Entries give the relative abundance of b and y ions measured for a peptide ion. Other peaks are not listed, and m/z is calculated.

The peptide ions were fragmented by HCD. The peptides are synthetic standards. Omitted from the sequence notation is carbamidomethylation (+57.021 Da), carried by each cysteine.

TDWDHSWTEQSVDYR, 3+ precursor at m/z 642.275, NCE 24
175.119 4 y1
217.082 31 b2
276.642 2 y4^2
320.158 3 y5^2
338.182 55 y2
384.188 10 y6^2
403.161 2 b3
448.709 3 y7^2
453.209 37 y3
464.683 5 b7^2
499.233 5 y8^2
515.207 10 b8^2
518.188 1 b4
552.278 35 y4
579.728 19 b9^2
639.310 100 y5
643.757 13 b10^2
655.247 4 b5
687.273 11 b11^2
704.318 5 y11^2
742.279 7 b6
761.831 5 y12^2
767.368 55 y6
794.321 2 b13^2
854.871 33 y13^2
896.411 18 y7
912.385 8 y14^2
928.358 17 b7
997.458 7 y8
1029.406 18 b8
1158.449 20 b9
1270.570 1 y10
1286.507 2 b10

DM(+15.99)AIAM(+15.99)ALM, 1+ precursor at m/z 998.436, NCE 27
263.070 27 b2
263.142 4 y2
334.107 95 b3
334.180 5 y3
447.191 56 b4
481.215 21 y4
518.228 52 b5
552.252 18 y5
665.263 60 b6
736.300 100 b7
849.384 39 b8

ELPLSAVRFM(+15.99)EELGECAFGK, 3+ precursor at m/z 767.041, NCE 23
243.134 28 b2
645.332 4 b11^2
768.334 20 y7
795.358 12 y13^2
844.892 20 y14^2
880.411 24 y15^2
881.419 24 y8
923.927 64 y16^2
980.469 20 y17^2
1028.995 100 y18^2

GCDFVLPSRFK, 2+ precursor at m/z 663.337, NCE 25
218.059 7 b2
294.181 4 y2
333.086 20 b3
480.155 15 b4
497.298 12 y8^2
537.314 2 y4
554.811 8 y9^2
579.223 27 b5
634.367 100 y5
634.826 3 y10^2
692.307 20 b6
747.451 59 y6
846.520 27 y7
993.588 10 y8
1032.493 3 b9
1108.615 14 y9
1179.562 2 b10

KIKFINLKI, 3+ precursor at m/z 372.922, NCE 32
132.102 42 y1
242.186 79 b2
260.197 100 y2
370.281 11 b3
373.281 21 y3
374.242 16 y6^2
438.289 21 y7^2
487.324 42 y4
517.350 11 b4
600.408 11 y5
744.477 16 b6
747.476 32 y6
875.571 26 y7

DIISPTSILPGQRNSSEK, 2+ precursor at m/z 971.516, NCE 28
147.113 4 y1
229.118 23 b2
276.155 2 y2
342.202 17 b3
363.187 2 y3
429.234 13 b4
501.752 1 y9^2
564.262 1 y5
627.335 4 b6
658.352 3 y12^2
708.876 2 y13^2
714.367 7 b7
720.363 3 y6
757.402 67 y14^2
800.918 60 y15^2
827.451 9 b8
848.422 2 y7
857.460 28 y16^2
905.444 6 y8
914.002 15 y17^2
940.535 8 b9
1002.496 100 y9
1115.580 34 y10
1228.664 10 y11
1315.696 8 y12
1378.769 1 b13
1416.744 7 y13
1513.797 40 y14
1579.844 2 b15
1600.829 22 y15
1666.876 1 b16
1713.913 2 y16
1795.918 1 b17